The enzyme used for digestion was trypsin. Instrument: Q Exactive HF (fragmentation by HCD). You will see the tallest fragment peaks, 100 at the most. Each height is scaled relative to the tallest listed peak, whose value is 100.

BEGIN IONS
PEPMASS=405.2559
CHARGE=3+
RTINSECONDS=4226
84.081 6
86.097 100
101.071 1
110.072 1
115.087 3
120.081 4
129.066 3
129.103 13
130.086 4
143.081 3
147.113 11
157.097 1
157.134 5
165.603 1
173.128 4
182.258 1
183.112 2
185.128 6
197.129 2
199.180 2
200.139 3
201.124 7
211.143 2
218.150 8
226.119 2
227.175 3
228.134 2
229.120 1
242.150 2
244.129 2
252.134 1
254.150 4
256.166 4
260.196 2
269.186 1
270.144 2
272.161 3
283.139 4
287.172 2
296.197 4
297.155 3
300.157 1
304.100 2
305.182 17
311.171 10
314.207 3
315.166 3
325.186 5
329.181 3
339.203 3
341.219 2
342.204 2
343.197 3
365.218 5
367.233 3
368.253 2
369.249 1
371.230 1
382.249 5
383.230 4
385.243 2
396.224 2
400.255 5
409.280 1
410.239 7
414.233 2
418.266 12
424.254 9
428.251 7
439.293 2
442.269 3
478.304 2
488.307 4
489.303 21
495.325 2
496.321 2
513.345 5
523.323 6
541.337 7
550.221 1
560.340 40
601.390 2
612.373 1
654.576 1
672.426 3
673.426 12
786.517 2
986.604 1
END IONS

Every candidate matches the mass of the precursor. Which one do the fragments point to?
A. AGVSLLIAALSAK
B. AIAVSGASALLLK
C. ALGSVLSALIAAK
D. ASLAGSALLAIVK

Option A. Match counts for b and y ions: 12 for A, 5 for B, 9 for C and 3 for D.

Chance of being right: 99%
Identified fragments: imm K-17 84.081 | imm L/I 86.097 | a2 101.071 | internal AA-28 115.087 | b2 129.066 | y1-18 129.103 | y1-17 130.086 | internal AA 143.081 | y1 147.113 | internal GV 157.097 | internal IA-28 157.134 | internal IA 185.128 | internal LL-28 199.180 | a3 200.139 | y2-17 201.124 | y2 218.150 | internal GVS-18 226.119 | internal LL 227.175 | b3 228.134 | internal GVS 244.129 | internal IAA 256.166 | y6-17^2+ 272.161 | y3-18 287.172 | internal SLL-18 296.197 | b4-18 297.155 | y3 305.182 | internal SLL 314.207 | b4 315.166 | internal AALS 343.197 | internal LIAA 369.249 | y8-17^2+ 385.243 | y4-18 400.255 | b5-18 410.239 | y4 418.266 | b5 428.251 | y5 489.303 | b6-18 523.323 | b6 541.337 | y6 560.340 | y7 673.426